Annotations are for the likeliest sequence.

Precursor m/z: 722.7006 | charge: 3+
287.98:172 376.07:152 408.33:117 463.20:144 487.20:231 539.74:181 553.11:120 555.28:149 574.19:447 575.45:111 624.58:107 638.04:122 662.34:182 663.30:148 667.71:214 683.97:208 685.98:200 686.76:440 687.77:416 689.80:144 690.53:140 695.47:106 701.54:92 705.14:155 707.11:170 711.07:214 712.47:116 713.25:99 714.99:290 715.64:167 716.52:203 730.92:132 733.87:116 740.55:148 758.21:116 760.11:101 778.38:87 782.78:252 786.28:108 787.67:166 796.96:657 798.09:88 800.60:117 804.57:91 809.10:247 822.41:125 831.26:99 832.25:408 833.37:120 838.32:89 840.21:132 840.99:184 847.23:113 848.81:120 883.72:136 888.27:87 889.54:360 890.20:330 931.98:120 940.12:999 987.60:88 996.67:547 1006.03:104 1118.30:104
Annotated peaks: y2 287.98, y4 487.20, b9++ 553.11, y5 574.19, b4 662.34, y12++ 667.71, b11++ 683.97, b12++ 740.55, b13++ 796.96, b6 832.25, b6 13C 833.37, b14++ 840.21, b16++ 940.12, b17++ 996.67, y10 1118.30
Best match: [TMT6plex]-NSAC[Carbamidomethyl]AVSEGC[Carbamidomethyl]TLLSQALR [0.99]
Mods: a TMT 6/10/11-plex tag on the N-terminus, carbamidomethylation on C4 and carbamidomethylation on C10; Chemical formula: C85[13C]4H153N26[15N]O31S2; Theoretical neutral mass: 2165.0772 Da; Share of listed intensity explained: 38%; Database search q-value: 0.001; Measured neutral mass: 2165.080 Da

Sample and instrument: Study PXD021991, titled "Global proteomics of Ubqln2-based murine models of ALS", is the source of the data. Species in the dataset: Homo sapiens and Mus musculus. The sample: material: hippocampus; tmt channels: Ubqln2 knockout and wild type littermates mixed; method: TMT10-plex SPS-MS3, Orbitrap Fusion; fraction: 7. Protein digestion was performed with trypsin. Acquired with CID fragmentation. Fragment tolerance: 0.5 m/z.